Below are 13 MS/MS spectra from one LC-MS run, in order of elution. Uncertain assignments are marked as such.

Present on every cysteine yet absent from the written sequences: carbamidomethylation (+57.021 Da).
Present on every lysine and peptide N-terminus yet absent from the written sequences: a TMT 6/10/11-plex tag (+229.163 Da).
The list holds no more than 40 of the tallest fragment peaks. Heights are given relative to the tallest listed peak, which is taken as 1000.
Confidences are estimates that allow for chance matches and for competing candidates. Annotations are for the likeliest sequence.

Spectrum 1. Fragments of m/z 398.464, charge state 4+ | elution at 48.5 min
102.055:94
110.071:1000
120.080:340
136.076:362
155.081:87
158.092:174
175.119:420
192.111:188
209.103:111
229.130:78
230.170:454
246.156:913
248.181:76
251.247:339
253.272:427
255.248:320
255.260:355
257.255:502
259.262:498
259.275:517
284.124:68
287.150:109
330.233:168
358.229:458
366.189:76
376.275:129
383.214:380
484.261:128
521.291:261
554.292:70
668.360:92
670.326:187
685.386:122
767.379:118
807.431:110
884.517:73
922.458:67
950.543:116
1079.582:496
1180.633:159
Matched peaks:
102.055  E immonium
110.071  H immonium
120.080  F immonium
136.076  Y immonium
155.081  PG internal
158.092  y(1)-NH3
175.119  y(1)
192.111  y(3)²⁺
209.103  HA internal
229.130  y(2)-NH3
230.170  tag ion
246.156  y(2)
284.124  PGE internal
330.233  a(1)
358.229  b(1)
366.189  y(3)-NH3
383.214  y(3)
484.261  y(4)
521.291  b(2)
554.292  b(7)²⁺
668.360  b(3)
670.326  y(6)
767.379  y(7)
807.431  b(4)-NH3
Top hit: QYFRPGETHAR (confidence 99%)
Modifications: only the fixed ones
Elemental formula: C68[13C]4H108N21[15N]O19
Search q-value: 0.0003
Order not shown by the fragments: G6-E7

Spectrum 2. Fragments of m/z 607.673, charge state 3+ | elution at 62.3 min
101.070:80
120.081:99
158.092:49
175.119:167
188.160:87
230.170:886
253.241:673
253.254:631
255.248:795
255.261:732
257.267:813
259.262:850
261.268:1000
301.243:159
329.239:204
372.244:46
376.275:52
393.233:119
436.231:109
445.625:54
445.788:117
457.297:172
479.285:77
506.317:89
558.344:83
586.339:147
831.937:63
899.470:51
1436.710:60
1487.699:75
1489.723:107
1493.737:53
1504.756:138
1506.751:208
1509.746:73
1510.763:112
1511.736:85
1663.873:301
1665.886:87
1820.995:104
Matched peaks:
101.070  Q immonium
120.081  F immonium
158.092  y(1)-NH3
175.119  y(1)
230.170  tag ion
301.243  a(1)
329.239  b(1)
436.231  y(3)
457.297  b(2)
558.344  a(3)
586.339  b(3)
899.470  b(6)
1820.995  p
Top hit: VQEQGQKENFR (confidence 90%)
Modifications: only the fixed ones
Elemental formula: C73[13C]8H131N21[15N]2O24
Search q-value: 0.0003
Organism: Mytilus galloprovincialis
Order not shown by the fragments: Q4-Q6, K7-E8, N9-F10

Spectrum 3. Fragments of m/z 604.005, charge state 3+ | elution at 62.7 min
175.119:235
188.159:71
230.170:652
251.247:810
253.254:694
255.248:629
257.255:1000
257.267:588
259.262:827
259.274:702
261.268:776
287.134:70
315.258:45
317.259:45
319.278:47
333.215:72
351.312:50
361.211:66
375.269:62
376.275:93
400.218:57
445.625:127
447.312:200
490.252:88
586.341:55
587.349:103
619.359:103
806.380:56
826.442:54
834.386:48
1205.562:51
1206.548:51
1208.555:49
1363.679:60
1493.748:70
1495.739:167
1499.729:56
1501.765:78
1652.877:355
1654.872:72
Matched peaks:
230.170  tag ion
333.215  a(1)
361.211  b(1)
376.275  y(1)
447.312  y(2)
490.252  b(2)
619.359  y(4)
834.386  b(5)
1363.679  b(8)
Top hit: METNEKGDAK (confidence 90%)
Modifications: only the fixed ones
Elemental formula: C68[13C]12H135N16[15N]3O25S
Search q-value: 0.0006
Order not shown by the fragments: T3-E5, G7-D8

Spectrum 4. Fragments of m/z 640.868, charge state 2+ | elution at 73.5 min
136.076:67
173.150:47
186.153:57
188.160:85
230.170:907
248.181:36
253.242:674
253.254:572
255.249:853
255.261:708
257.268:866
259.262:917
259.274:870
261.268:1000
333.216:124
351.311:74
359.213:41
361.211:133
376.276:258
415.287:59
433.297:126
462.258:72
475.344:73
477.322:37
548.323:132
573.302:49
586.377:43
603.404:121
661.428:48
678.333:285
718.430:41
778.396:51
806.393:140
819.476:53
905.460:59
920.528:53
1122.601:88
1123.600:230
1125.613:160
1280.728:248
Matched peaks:
230.170  tag ion
333.216  a(1)
361.211  b(1)
376.276  y(1)
462.258  b(2)
475.344  y(2)
586.377  y(3)-NH3
603.404  y(3)
678.333  b(4)
718.430  y(4)
778.396  a(5)
806.393  b(5)
819.476  y(5)
905.460  b(6)
920.528  y(6)
1280.728  p
Top hit: MTTDQVK (confidence 90%)
Modifications: only the fixed ones
Elemental formula: C49[13C]8H99N11[15N]2O17S
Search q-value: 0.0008
Organism: Mytilus galloprovincialis
Order not shown by the fragments: none

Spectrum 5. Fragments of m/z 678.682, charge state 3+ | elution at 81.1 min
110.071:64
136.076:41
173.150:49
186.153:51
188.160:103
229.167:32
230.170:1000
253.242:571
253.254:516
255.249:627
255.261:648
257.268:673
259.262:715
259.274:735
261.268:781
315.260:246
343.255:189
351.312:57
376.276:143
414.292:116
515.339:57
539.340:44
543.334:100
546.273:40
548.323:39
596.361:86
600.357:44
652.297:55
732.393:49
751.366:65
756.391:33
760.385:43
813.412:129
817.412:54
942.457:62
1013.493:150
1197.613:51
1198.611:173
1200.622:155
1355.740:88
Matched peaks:
110.071  H immonium
136.076  Y immonium
230.170  tag ion
376.276  y(1)
548.323  y(3)
652.297  b(3)
751.366  b(4)
756.391  y(11)-H2O²⁺
Top hit: DCFVIYQGHHGDK (confidence 90%)
Modifications: only the fixed ones
Elemental formula: C85[13C]8H138N22[15N]2O25S
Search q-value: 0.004
Organism: Mytilus galloprovincialis
Order not shown by the fragments: D1-F3, I5-H10, G11-D12
Likely also present: IAEGCGYK/2 at m/z 678.37, with b(2) 414.292, y(2) 539.340, b(3) 543.334, y(3) 596.361, b(4) 600.357, b(5) 760.385, y(5) 813.412, b(6) 817.412, y(6) 942.457, y(7) 1013.493

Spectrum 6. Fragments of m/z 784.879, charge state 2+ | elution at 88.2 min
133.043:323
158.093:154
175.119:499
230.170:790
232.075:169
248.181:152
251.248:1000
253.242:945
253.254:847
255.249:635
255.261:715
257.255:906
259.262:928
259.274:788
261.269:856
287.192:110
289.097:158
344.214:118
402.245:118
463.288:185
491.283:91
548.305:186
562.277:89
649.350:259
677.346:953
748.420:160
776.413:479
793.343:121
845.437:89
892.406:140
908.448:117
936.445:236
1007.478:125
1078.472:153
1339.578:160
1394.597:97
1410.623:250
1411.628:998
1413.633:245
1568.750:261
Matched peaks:
133.043  C(cam) immonium
158.093  y(1)-NH3
175.119  y(1)
230.170  tag ion
287.192  b(1)
344.214  b(2)
402.245  y(3)
463.288  a(3)
491.283  b(3)
548.305  b(4)
562.277  y(4)
649.350  a(5)
677.346  b(5)
748.420  a(6)
776.413  b(6)
793.343  y(6)
892.406  y(7)
908.448  a(7)
936.445  b(7)
1007.478  b(8)
1078.472  y(9)
1568.750  p
Top hit: GGFGEVCACQVR (confidence 99%)
Modifications: only the fixed ones
Elemental formula: C62[13C]4H106N19[15N]O20S2
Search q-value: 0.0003
Organism: Mytilus galloprovincialis
Order not shown by the fragments: Q10-V11

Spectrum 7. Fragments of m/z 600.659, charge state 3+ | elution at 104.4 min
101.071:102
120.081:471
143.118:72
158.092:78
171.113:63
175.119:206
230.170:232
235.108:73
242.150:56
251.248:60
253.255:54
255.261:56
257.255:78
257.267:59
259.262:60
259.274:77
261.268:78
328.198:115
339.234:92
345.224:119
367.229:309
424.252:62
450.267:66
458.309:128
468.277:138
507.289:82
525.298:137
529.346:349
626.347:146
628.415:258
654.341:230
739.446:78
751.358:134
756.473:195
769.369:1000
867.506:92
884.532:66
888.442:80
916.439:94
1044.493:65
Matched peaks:
101.071  Q immonium
120.081  F immonium
143.118  VA-CO internal
158.092  y(1)-NH3
171.113  VA internal
175.119  y(1)
230.170  tag ion
242.150  ALG internal
328.198  y(3)-NH3
339.234  a(1)
345.224  y(3)
367.229  b(1)
450.267  b(2)-H2O
458.309  y(4)
468.277  b(2)
507.289  b(3)-H2O
525.298  b(3)
529.346  y(5)
626.347  a(4)
628.415  y(6)
654.341  b(4)
739.446  y(7)-NH3
751.358  b(5)-H2O
756.473  y(7)
769.369  b(5)
867.506  y(8)-NH3
884.532  y(8)
888.442  a(6)
916.439  b(6)
1044.493  b(7)
Top hit: HTGEDFQQVALGLR (confidence 99%)
Modifications: only the fixed ones
Elemental formula: C76[13C]4H127N22[15N]O24
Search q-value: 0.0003
Order not shown by the fragments: G12-L13

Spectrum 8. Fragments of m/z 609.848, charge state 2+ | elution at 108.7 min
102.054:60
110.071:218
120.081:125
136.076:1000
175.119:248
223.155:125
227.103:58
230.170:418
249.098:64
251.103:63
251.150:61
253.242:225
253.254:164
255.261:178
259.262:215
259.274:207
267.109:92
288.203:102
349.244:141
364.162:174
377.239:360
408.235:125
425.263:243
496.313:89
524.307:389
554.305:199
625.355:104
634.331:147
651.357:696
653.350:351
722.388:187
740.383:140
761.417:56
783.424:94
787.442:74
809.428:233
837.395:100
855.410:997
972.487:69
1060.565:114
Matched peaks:
102.054  E immonium
175.119  y(1)
230.170  tag ion
288.203  y(2)
761.417  y(7)
787.442  b(5)
Top hit: DLLSEGSLR (confidence 30%); else LDSLEAVSR (confidence 30%)
Likely also present: FFESDYSAPEHIR/3 at m/z 609.64, with y(3) 425.263, b(2) 524.307, y(4) 554.305, y(5) 651.357, b(3) 653.350, b(4) 740.383, y(7) 809.428, b(5) 855.410, y(8) 972.487

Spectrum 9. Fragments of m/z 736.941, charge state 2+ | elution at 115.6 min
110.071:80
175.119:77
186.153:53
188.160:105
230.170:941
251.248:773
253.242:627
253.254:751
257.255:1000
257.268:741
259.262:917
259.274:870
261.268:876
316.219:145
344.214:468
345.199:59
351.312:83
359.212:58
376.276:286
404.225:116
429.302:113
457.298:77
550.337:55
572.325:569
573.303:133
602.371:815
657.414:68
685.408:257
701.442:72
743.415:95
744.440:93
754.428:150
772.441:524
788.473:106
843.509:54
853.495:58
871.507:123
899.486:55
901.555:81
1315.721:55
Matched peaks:
230.170  tag ion
316.219  a(1)
344.214  b(1)
376.276  y(1)
429.302  a(2)
457.298  b(2)
572.325  b(3)
602.371  y(3)
657.414  a(4)
685.408  b(4)
701.442  y(4)
754.428  b(5)-H2O
772.441  b(5)
788.473  y(5)
843.509  a(6)
853.495  b(6)-H2O
871.507  b(6)
901.555  y(6)
Top hit: NIDLSVPEK (confidence 99%)
Modifications: only the fixed ones
Elemental formula: C60[13C]8H115N13[15N]2O20
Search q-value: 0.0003
Organism: Mytilus galloprovincialis
Order not shown by the fragments: P7-E8

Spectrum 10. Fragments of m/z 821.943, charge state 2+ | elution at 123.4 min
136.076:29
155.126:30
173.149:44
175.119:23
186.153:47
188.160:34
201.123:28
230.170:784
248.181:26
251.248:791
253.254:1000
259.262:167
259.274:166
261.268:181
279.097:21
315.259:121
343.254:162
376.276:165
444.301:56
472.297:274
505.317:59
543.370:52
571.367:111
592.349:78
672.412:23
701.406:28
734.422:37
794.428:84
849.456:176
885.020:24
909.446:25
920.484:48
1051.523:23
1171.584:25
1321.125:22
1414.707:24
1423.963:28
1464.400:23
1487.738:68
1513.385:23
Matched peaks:
136.076  Y immonium
230.170  tag ion
315.259  a(1)
343.254  b(1)
376.276  y(1)
444.301  a(2)
472.297  b(2)
505.317  y(2)
543.370  a(3)
571.367  b(3)
592.349  y(3)
734.422  b(4)
794.428  y(5)
849.456  b(5)
909.446  y(6)
920.484  b(6)
1051.523  b(7)
1171.584  y(8)
Top hit: IEVYDAMSEK (confidence 99%)
Modifications: only the fixed ones
Elemental formula: C67[13C]8H121N13[15N]2O23S
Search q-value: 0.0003
Order not shown by the fragments: none

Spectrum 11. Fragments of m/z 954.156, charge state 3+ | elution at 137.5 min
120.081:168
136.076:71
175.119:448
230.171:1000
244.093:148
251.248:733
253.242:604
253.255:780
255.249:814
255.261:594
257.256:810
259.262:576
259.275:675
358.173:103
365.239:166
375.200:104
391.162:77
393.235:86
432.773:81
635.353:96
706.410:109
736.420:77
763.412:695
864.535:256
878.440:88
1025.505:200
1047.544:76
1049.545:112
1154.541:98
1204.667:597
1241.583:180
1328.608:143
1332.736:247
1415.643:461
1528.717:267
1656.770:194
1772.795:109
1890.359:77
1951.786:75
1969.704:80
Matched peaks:
120.081  F immonium
136.076  Y immonium
175.119  y(1)
230.171  tag ion
358.173  y(3)-NH3
365.239  a(1)
375.200  y(3)
391.162  FDQ internal
393.235  b(1)
432.773  b(3)²⁺
635.353  y(5)
763.412  y(6)
864.535  b(3)
878.440  y(7)
1025.505  y(8)
1049.545  b(14)²⁺
1154.541  y(9)
1204.667  b(6)
1241.583  y(10)
1328.608  y(11)
1332.736  b(7)
1415.643  y(12)
1528.717  y(13)
1656.770  y(14)
Top hit: YKNPQDQLSSSEFDQFLAER (confidence 99%)
Modifications: only the fixed ones
Elemental formula: C121[13C]8H196N30[15N]2O41
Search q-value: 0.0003
Organism: Mytilus galloprovincialis
Order not shown by the fragments: K2-N3, P4-D6, F16-L17, A18-E19

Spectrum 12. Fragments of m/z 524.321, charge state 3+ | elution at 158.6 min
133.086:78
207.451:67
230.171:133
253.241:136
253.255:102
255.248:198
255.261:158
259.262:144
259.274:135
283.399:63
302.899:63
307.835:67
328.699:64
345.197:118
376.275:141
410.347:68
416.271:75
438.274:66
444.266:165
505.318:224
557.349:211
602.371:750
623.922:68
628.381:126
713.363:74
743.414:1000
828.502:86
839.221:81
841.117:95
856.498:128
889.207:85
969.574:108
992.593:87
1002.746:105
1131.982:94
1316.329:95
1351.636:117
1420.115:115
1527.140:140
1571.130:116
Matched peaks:
230.171  tag ion
345.197  b(1)
376.275  y(1)
416.271  a(2)
444.266  b(2)
505.318  y(2)
557.349  b(3)
602.371  y(3)
628.381  b(4)
743.414  b(5)
828.502  a(6)
856.498  b(6)
969.574  b(7)
Top hit: DVLADLIPEK (confidence 99%)
Modifications: only the fixed ones
Elemental formula: C66[13C]8H125N13[15N]2O21
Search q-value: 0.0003
Organism: Mytilus galloprovincialis
Order not shown by the fragments: none

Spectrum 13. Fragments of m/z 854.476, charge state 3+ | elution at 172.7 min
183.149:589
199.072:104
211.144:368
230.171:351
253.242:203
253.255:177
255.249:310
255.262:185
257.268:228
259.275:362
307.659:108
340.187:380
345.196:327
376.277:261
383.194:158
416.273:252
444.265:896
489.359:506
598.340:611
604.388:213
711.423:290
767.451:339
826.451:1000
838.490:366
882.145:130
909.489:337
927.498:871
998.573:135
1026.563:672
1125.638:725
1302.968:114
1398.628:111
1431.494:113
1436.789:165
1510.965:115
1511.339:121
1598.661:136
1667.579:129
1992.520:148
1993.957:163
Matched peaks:
183.149  PL-CO internal
211.144  PL internal
230.171  tag ion
340.187  PLE internal
345.196  b(1)
376.277  y(1)
383.194  PGLD internal
416.273  a(2)
444.265  b(2)
489.359  y(2)
598.340  b(4)
604.388  y(3)
711.423  b(5)
767.451  y(4)
826.451  b(6)
838.490  y(5)
909.489  b(7)-H2O
927.498  b(7)
998.573  a(8)
1026.563  b(8)
1125.638  b(9)
1436.789  y(11)
Top hit: DVPGLDTVVPLESTAAYDIK (confidence 99%)
Modifications: only the fixed ones
Elemental formula: C110[13C]8H191N23[15N]2O37
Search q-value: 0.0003
Organism: Mytilus galloprovincialis
Order not shown by the fragments: P3-G4, P10-A15

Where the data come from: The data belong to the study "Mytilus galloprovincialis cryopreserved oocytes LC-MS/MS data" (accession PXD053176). Organism: Mytilus galloprovincialis. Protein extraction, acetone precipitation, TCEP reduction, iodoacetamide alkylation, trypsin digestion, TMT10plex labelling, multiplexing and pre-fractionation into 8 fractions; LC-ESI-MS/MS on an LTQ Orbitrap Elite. Sample conditions: material: oocytes; multiplexed conditions: seawater control, DMSO 1.5 M, ethylene glycol 1.5 M, each cryoprotectant with flash freezing or monitored slow freezing; fraction: 4. Enzyme: trypsin. MS/MS acquired on LTQ Orbitrap Elite.